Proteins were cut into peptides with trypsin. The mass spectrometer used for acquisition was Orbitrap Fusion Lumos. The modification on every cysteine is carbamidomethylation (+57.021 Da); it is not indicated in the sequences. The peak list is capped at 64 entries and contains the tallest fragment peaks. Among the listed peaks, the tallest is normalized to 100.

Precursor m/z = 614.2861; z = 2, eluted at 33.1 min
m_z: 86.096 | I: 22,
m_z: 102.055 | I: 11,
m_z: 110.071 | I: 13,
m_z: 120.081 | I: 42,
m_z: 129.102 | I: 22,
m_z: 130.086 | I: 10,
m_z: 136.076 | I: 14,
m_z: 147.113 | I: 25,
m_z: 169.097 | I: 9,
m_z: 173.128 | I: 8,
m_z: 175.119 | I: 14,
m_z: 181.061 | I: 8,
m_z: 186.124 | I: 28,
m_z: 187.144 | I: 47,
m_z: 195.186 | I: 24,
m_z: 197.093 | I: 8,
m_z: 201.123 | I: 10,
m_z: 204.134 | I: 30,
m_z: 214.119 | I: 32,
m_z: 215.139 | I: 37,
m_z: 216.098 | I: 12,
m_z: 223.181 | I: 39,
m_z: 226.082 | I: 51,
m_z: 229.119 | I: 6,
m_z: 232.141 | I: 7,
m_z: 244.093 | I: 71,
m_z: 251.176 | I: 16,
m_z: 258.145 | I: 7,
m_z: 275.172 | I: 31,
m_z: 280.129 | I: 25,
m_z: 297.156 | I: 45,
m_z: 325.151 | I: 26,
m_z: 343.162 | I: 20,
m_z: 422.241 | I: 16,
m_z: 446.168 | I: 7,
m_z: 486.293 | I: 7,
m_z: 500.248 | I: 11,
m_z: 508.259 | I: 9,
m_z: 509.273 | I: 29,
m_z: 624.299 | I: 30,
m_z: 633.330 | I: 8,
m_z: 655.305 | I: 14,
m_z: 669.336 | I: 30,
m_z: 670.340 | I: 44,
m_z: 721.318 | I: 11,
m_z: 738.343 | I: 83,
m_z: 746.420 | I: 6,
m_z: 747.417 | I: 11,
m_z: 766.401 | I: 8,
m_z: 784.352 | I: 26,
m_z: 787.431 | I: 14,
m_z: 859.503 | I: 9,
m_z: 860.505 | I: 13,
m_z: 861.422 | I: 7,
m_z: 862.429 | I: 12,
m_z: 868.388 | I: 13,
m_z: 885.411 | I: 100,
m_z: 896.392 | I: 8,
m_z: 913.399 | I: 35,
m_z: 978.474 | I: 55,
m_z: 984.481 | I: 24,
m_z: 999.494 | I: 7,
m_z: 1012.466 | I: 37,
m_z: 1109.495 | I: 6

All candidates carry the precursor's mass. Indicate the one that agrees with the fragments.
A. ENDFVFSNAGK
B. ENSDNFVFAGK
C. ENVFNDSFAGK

ENVFNDSFAGK, option C. Matches among the b and y ions: 5 for A, 6 for B and 11 for C.

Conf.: 99%
Peak labels:
102.055 a1
120.081 imm F
129.102 y1-H2O
130.086 y1-NH3
147.113 y1
186.124 y2-H2O
204.134 y2
214.119 NV internal
216.098 a2
226.082 b2-H2O
244.093 b2
258.145 y3-NH3
275.172 y3
325.151 b3-H2O
343.162 b3
422.241 y4
509.273 y5
624.299 y6
721.318 y7-NH3
738.343 y7
868.388 y8-NH3
885.411 y8
984.481 y9